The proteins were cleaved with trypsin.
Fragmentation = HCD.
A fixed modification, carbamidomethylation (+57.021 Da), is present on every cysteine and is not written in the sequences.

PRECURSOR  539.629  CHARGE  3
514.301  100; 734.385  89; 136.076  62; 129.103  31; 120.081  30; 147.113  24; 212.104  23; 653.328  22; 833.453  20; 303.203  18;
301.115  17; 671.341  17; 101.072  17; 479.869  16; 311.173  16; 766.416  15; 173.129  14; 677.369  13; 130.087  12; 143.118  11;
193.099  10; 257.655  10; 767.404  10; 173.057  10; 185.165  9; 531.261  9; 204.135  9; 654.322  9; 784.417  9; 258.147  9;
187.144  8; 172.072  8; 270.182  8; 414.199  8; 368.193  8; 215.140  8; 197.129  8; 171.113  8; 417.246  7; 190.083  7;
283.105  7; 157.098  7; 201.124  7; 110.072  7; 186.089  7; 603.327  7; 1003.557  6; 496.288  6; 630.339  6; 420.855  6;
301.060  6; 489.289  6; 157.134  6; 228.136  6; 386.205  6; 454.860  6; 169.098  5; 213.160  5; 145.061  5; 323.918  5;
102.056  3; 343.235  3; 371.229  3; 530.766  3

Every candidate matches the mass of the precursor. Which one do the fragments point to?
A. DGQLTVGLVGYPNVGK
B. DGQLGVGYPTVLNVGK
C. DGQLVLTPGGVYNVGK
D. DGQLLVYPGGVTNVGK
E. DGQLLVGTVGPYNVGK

A fits best. Matched b and y ions stand at 15 for A, 7 for B, 7 for C, 7 for D and 11 for E.

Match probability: 99%
What each peak is: y5+ (514.301), y7+ (734.385), imm(Y) (136.076), y1-H2O+ (129.103), y1+ (147.113), internal-PN (212.104), b7-H2O+ (653.328), y8+ (833.453), y3+ (303.203), b3+ (301.115), b7+ (671.341), imm(Q) (101.072), internal-PNV (311.173), b8-H2O+ (766.416), internal-TV-CO (173.129), y6+ (677.369), y1-NH3+ (130.087), internal-GL-CO (143.118), y5++ (257.655), b8-NH3+ (767.404), b2+ (173.057), internal-LV-CO (185.165), y2+ (204.135), b8+ (784.417), internal-TVG (258.147), internal-LT-CO (187.144), internal-VGL (270.182), b4+ (414.199), internal-PNVG (368.193), internal-LT (215.140), internal-LT-H2O (197.129), internal-GL (171.113), y4+ (417.246), b3-H2O+ (283.105), internal-VG (157.098), internal-TV (201.124), internal-GQ (186.089), y10+ (1003.557), a4+ (386.205), internal-LV (213.160), a2+ (145.061), internal-LTVG (371.229)